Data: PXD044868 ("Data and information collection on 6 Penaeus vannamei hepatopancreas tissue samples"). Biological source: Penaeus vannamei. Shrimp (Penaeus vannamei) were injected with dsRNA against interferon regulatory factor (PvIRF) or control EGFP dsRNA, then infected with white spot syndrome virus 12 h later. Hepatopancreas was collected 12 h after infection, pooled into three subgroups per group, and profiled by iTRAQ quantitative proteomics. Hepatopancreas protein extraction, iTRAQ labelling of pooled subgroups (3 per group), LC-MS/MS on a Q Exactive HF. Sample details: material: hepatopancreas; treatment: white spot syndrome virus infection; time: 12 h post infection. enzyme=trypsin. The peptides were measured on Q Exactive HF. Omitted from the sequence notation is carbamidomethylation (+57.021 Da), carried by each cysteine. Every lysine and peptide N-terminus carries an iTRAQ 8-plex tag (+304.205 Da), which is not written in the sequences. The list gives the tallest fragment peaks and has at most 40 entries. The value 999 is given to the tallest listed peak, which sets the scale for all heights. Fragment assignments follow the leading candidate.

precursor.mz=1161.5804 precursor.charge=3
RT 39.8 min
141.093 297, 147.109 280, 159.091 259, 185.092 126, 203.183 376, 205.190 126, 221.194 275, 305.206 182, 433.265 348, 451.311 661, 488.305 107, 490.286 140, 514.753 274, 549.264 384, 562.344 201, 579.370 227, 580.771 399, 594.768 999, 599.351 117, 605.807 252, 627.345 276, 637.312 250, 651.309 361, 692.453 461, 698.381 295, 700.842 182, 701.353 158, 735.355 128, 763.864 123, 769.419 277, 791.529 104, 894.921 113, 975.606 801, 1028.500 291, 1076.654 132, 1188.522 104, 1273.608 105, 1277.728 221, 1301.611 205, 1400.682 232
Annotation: 159.09: immonium W, 185.09: int(PS), 433.27: b1, 451.31: y1, 488.31: y6^2, 490.29: b2, 514.75: b8^2, 562.34: y2-NH3, 579.37: y2, 594.77: b9^2, 599.35: a3, 627.35: b3, 651.31: b10^2, 692.45: y3, 698.38: b4, 700.84: b11^2, 735.36: b12-H2O^2, 763.86: b13-H2O^2, 769.42: b5, 791.53: y4, 975.61: y6, 1028.50: b8, 1076.65: y7, 1188.52: b9, 1273.61: a10, 1277.73: y10, 1301.61: b10, 1400.68: b11
Possible identities:
#1 QGHAASGDCIVSGWGTTSEGGSTPSVLQK (confidence 0.99)
Calculated mass: 3481.7357 Da
Backbone bonds with an ion: 16 of 28